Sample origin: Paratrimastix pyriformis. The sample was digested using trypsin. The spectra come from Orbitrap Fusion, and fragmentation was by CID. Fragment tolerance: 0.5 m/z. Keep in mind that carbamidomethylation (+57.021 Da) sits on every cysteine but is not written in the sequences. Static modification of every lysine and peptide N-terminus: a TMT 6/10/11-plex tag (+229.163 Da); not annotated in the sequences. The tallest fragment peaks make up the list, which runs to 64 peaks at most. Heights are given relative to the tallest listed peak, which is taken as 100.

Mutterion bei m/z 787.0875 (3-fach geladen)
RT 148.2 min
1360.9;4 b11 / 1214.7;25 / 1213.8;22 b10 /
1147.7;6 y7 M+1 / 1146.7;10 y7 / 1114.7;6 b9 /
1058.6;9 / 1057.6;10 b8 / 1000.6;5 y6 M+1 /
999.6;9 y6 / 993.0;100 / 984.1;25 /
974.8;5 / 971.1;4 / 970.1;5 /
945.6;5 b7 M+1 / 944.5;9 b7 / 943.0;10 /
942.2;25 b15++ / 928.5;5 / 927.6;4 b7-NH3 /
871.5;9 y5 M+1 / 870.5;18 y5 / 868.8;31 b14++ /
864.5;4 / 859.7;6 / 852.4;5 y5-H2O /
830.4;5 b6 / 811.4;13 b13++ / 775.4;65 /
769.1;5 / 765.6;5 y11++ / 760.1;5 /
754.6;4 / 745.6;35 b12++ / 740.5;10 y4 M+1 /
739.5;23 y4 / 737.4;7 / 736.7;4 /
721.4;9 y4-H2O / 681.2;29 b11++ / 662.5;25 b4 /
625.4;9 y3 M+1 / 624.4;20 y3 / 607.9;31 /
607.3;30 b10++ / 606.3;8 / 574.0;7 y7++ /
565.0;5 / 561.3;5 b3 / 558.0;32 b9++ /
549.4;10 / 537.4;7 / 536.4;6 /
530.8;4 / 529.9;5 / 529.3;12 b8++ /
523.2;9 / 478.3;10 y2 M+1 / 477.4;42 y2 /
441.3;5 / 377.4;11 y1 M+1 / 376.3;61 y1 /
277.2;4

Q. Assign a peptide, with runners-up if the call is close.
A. LAM(+15.99)TPANLGVFEMDFTK - 99%

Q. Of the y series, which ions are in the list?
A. y1, y2, y3, y4, y5, y6, y7 and y11.

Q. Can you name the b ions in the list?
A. b3, b4, b6, b7, b8, b9, b10, b11, b12, b13, b14 and b15.

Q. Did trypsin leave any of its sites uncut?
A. No missed cleavages.

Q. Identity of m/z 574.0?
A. The annotation at m/z 574.0 is y7++, which stands for the last 7 residues (FEMDFTK), charge 2+.